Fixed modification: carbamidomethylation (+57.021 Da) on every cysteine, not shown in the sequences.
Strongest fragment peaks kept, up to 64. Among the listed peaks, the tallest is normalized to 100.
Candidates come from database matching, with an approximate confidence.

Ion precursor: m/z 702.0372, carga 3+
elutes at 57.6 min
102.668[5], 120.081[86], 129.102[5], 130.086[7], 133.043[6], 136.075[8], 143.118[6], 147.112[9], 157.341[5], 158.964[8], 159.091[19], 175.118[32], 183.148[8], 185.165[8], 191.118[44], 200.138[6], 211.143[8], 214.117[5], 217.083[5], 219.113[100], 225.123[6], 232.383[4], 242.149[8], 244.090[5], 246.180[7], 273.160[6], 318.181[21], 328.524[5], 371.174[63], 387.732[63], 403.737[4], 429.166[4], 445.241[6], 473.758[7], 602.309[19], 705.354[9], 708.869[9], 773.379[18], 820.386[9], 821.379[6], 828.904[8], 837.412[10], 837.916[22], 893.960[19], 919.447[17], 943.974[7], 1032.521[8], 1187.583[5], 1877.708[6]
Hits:
#1 FAVLQENVAWGN[+0.9840]GRVSVTR: 0.98
Modifications: deamidation on N12
Elemental formula: C93H146N28O28
Precursor mass error: +1.7 ppm
Share of listed intensity explained: 63%
Bond coverage: 10 of 18
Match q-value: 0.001
Precursor neutral mass: 2103.090 Da
Stretches of unproven order: F1-A2, N7-V8, A9-W10, G13-T18
Ions assigned: 219.113 b2+; 120.081 F immonium; 387.732 y7++; 191.118 a2+; 175.118 y1+; 318.181 b3+; 602.309 y11++; 159.091 W immonium; 893.960 y16++; 773.379 y14++; 837.412 y15++; 708.869 y13++; 828.904 y15-NH3++; 242.149 internal LQ; 473.758 y9++; 445.241 y8++; 244.090 internal EN; 214.117 internal NV

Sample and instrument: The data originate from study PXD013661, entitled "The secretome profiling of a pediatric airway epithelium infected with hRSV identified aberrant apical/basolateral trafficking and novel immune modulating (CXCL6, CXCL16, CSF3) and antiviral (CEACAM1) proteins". Taxon: Homo sapiens. Secretome of well-differentiated pediatric bronchial epithelial cultures was profiled after hRSV infection or mock infection. Apical and basolateral secretions were collected at 96 hours post-infection from cultures of three donors and compared by label-free proteomics. Experimental condition: material: well-differentiated pediatric bronchial epithelial cell culture secretome; time: 96 hours post-infection. The digest was prepared with trypsin. Instrument and fragmentation method: Q Exactive, HCD.